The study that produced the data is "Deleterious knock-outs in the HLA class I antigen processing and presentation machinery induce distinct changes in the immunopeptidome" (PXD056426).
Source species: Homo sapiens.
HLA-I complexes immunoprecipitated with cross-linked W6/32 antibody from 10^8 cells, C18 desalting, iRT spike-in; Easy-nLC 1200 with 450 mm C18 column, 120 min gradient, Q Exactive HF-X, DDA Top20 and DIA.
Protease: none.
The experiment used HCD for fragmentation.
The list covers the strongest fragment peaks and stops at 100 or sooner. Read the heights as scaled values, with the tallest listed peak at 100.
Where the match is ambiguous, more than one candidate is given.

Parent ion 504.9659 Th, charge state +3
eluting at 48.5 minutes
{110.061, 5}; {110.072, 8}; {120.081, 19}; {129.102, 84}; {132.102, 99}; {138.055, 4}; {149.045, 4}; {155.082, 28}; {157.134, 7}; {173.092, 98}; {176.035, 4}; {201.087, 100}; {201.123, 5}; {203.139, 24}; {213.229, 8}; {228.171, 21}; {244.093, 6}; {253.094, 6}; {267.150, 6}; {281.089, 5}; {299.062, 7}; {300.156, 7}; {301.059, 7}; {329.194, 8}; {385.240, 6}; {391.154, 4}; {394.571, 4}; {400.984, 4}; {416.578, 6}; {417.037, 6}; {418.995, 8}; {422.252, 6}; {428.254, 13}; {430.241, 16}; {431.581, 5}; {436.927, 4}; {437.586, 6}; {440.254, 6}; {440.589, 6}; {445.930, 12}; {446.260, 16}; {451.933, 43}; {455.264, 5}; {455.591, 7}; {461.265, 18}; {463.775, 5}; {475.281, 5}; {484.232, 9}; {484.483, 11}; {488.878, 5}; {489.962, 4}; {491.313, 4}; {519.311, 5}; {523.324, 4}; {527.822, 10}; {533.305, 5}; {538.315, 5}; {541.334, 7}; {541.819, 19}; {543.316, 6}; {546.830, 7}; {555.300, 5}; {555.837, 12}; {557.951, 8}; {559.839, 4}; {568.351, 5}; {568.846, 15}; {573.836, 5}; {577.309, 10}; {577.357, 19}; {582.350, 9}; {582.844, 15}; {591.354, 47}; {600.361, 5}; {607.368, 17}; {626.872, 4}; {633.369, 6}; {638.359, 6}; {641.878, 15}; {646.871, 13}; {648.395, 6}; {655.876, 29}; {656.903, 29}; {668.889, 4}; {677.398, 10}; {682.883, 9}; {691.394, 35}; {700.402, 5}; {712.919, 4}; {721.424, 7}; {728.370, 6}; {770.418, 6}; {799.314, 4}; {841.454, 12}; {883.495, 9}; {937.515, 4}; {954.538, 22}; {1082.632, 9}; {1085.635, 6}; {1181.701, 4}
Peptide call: AEVKLLRKENEAL, probability 99%
Modifications: none
Monoisotopic mass: 1511.8671 Da
Error: +5.8 ppm
From protein: Golgi-associated PDZ and coiled-coil motif-containing protein (GOPC, Q9HD26)
Residues: 177-189
Residues the ladder does not order: L6-N10
Identified fragments: {"y1": 132.102, "a2": 173.092, "b2": 201.087, "y2": 203.139, "internal VK": 228.171, "internal EN": 244.093, "b3": 300.156, "b4": 428.254, "b5-18": 523.324, "b5": 541.334, "y9(2+)": 543.316, "b10-18(2+)": 582.350, "b10-17(2+)": 582.844, "b10(2+)": 591.354, "y10(2+)": 607.368, "b11-18(2+)": 646.871, "y11-17(2+)": 648.395, "b11(2+)": 655.876, "y11(2+)": 656.903, "b12-17(2+)": 682.883, "b12(2+)": 691.394, "y12(2+)": 721.424, "y7-18": 841.454, "y8-18": 954.538, "y9": 1085.635, "b10": 1181.701}